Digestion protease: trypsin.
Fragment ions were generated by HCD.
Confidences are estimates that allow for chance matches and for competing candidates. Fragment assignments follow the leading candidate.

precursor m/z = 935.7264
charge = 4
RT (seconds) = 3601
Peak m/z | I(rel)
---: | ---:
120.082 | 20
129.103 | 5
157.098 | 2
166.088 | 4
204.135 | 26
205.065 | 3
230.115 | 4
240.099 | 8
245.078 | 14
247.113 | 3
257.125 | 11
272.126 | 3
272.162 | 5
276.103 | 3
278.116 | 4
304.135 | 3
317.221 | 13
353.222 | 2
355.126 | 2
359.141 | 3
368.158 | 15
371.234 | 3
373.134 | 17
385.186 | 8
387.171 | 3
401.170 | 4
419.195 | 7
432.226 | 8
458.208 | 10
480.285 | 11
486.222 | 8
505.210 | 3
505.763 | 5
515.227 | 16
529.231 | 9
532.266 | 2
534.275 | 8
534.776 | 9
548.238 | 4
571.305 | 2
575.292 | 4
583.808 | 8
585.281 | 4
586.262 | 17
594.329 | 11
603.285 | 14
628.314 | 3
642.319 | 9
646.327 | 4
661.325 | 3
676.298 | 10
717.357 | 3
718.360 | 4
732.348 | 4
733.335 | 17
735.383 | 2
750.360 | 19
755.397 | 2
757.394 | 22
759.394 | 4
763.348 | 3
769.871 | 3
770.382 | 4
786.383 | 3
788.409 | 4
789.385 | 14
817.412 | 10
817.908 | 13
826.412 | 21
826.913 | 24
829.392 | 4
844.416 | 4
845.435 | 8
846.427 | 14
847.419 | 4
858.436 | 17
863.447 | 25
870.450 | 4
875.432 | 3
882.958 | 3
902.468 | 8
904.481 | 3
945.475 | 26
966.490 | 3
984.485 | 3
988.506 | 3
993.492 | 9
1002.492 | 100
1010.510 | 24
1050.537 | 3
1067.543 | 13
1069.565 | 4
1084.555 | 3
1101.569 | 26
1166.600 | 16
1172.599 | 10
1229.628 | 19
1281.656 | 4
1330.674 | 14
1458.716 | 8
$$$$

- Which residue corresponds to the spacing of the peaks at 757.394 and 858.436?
  The separation is 101.042, consistent with threonine (T) at residue mass 101.048.

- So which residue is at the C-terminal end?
  Lysine, symbol K.

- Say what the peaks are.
  - y2, 204.135
- y3, 317.221
- y4, 480.285
- y5, 594.329
- y6, 757.394
- y7, 858.436
- y8, 945.475
- y9, 1002.492
- y10, 1101.569
- y11, 1172.599
- y12, 1229.628
- y13, 1330.674
- y15, 1458.716
- y20(2+), 988.506
- b2, 257.125
- b3, 385.186
- b5, 603.285
- b6, 750.360
- b7, 863.447
- b8, 1010.510
- b9, 1067.543
- b10, 1166.600
- b11, 1281.656
- y1-18, 129.103
- y9-18, 984.485
- y10-17, 1084.555
- y17-17(2+), 844.416
- b2-17, 240.099
- b3-17, 368.158
- b4-17, 515.227
- b5-18, 585.281
- b5-17, 586.262
- b6-18, 732.348
- b6-17, 733.335
- b7-18, 845.435
- b7-17, 846.427
- b8-17, 993.492
- internal GV, 157.098
- internal M[Oxidation]G, 205.065
- internal GAT, 230.115
- internal DE, 245.078
- internal VM[Oxidation], 247.113
- internal GVD, 272.126
- internal LSA, 272.162
- internal M[Oxidation]GA, 276.103
- internal YN, 278.116
- internal VM[Oxidation]G, 304.135
- internal SALV, 371.234
- internal GVDE, 401.170
- internal FGVD, 419.195
- internal DEQL, 486.222
- imm F, 120.082

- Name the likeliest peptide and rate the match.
  - QQQFAFLFGVDEQLLSALVM[Oxidation]GATGAVGSTYNYLGK | 99%

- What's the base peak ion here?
  The m/z 1002.492 peak is y9, meaning the last 9 residues (GSTYNYLGK), charge 1+.

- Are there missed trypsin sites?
  None.

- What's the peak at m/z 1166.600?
  m/z 1166.600 is identified as b10, representing the first 10 residues (QQQFAFLFGV), charge 1+.

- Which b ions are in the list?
  b2, b3, b5, b6, b7, b8, b9, b10 and b11.